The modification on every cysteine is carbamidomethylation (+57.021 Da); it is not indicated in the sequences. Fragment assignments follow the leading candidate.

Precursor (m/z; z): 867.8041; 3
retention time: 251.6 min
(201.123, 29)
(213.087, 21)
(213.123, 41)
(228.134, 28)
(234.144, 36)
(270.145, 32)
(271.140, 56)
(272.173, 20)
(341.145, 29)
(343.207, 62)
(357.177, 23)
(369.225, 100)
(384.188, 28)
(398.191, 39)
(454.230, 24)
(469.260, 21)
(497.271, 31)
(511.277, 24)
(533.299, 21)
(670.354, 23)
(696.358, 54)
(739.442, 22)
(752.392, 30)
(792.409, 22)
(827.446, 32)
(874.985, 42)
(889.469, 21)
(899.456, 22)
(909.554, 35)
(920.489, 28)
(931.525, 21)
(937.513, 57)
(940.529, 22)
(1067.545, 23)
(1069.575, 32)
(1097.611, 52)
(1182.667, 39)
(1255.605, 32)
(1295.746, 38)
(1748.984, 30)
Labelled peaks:
343.207 → y_3
827.446 → y_7
940.529 → y_8
1069.575 → y_9
1182.667 → y_10
1295.746 → y_11
1748.984 → y_15
874.985 → y_15^2
931.525 → y_16^2
213.123 → b_2
270.145 → b_3
384.188 → b_4
497.271 → b_5
271.140 → int(VGN)
341.145 → int(PEN)
357.177 → int(INE)
454.230 → int(NELP)
Match: (+42.01)-AVGNINELPENILLELFTHVPAR 0.99
Modifications: acetylation on the N-terminus; Molecular formula: C118H189N31O35; Monoisotopic mass: 2600.3962 Da; Matched intensity: 43%; Measured neutral mass: 2600.390 Da; Order taken from the database: A1-V2, N6-E7, P9-I12, F17-V20, P21-R23

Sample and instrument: The origin of the sample is Homo sapiens. The sample: material: high-grade serous ovarian tumour tissue; clinical group: high-grade serous ovarian cancer. The enzyme used for digestion was trypsin. The experiment used HCD for fragmentation.